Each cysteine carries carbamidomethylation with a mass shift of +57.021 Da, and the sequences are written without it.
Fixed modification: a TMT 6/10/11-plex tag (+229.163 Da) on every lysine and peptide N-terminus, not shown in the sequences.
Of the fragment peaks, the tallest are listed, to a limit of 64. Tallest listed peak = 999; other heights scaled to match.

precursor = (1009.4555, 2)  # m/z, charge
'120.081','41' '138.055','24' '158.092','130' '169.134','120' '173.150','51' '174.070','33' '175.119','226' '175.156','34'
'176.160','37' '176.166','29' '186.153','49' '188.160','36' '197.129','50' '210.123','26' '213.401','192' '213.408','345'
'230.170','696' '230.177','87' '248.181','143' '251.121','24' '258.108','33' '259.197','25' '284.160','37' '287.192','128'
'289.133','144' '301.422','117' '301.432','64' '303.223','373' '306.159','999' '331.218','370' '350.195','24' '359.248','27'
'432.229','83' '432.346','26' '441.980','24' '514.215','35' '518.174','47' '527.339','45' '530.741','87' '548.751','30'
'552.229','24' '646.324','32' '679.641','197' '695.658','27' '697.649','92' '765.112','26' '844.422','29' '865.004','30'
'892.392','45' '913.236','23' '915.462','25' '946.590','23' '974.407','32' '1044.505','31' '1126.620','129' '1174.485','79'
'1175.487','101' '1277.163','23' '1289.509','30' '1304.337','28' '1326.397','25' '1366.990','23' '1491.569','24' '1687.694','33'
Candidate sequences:
1. TPVSDDAESTSMFDMR | 99%
Formula: C80[13C]4H133N20[15N]O32S2
Monoisotopic mass: 2016.8971 Da
Precursor mass error: -0.3 ppm
Matched intensity: 59%
Source protein: LIM and calponin homology domains-containing protein 1 (Limch1, Q3UH68)
Fragment annotation:
'120.081','41'[F immonium] '138.055','24'[?] '158.092','130'[y1-NH3] '169.134','120'[int PV-CO] '173.150','51'[?] '174.070','33'[?] '175.119','226'[y1] '175.156','34'[?]
'176.160','37'[?] '176.166','29'[?] '186.153','49'[?] '188.160','36'[?] '197.129','50'[int PV] '210.123','26'[?] '213.401','192'[?] '213.408','345'[?]
'230.170','696'[intact tag] '230.177','87'[?] '248.181','143'[?] '251.121','24'[?] '258.108','33'[?] '259.197','25'[?] '284.160','37'[int PVS] '287.192','128'[?]
'289.133','144'[y2-NH3] '301.422','117'[?] '301.432','64'[?] '303.223','373'[a1] '306.159','999'[y2] '331.218','370'[b1] '350.195','24'[?] '359.248','27'[?]
'432.229','83'[?] '432.346','26'[?] '441.980','24'[?] '514.215','35'[int PVSDD] '518.174','47'[?] '527.339','45'[b3] '530.741','87'[?] '548.751','30'[?]
'552.229','24'[y9(2+)] '646.324','32'[?] '679.641','197'[?] '695.658','27'[?] '697.649','92'[?] '765.112','26'[?] '844.422','29'[b6] '865.004','30'[?]
'892.392','45'[?] '913.236','23'[?] '915.462','25'[b7] '946.590','23'[?] '974.407','32'[y8] '1044.505','31'[b8] '1126.620','129'[?] '1174.485','79'[y10]
'1175.487','101'[y10+i] '1277.163','23'[?] '1289.509','30'[y11] '1304.337','28'[?] '1326.397','25'[?] '1366.990','23'[?] '1491.569','24'[y13] '1687.694','33'[y15]

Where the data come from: Derived from Mus musculus. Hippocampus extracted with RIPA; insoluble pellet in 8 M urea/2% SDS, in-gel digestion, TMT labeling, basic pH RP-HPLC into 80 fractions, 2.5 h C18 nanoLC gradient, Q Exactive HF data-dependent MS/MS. Experimental condition: run type: fraction series; material: hippocampus; time: 12 months of age; extract: RIPA-insoluble fraction (8 M urea, 2% SDS); tmt mix: wild type and N40K transgenic; fraction: 29. Enzymatic digestion was performed using trypsin. Instrument and fragmentation method: Q Exactive HF, HCD.